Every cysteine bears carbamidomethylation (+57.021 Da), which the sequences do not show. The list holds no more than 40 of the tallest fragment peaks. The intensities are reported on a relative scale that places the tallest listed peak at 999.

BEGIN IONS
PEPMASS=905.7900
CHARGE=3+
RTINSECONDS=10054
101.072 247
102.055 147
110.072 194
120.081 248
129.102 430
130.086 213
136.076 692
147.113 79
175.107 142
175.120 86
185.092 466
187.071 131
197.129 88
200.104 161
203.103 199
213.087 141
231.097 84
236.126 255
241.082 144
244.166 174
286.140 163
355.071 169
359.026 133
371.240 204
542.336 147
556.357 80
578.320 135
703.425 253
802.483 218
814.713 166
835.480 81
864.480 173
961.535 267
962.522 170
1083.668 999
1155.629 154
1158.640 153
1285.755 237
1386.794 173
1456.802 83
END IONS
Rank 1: TTEDAQ(+0.98)AAVDYYTTTPALVFGKPVR
Confidence: 0.70
Other candidates: TTEDAQAAVDYYTTTPALVFGKPVR with an M+1 precursor, probability 0.20
The extra dalton could be deamidation or an isotope peak.
Protein match: Matrin-3 (MATR3, P43243)
Location: 443-467
Peak identities, assuming the first: 102.055 (E immonium), 120.081 (F immonium), 136.076 (Y immonium), 175.107 (a2), 175.120 (y1), 185.092 (b2-H2O), 187.071 (DA internal), 197.129 (PV internal), 203.103 (b2), 213.087 (TE-H2O internal), 231.097 (TE internal), 286.140 (AVD internal), 371.240 (y3), 542.336 (y10++), 556.357 (y5), 703.425 (y6), 1083.668 (y10), 1285.755 (y12)

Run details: Sample source (organism): Homo sapiens. The peptide ions were fragmented by HCD.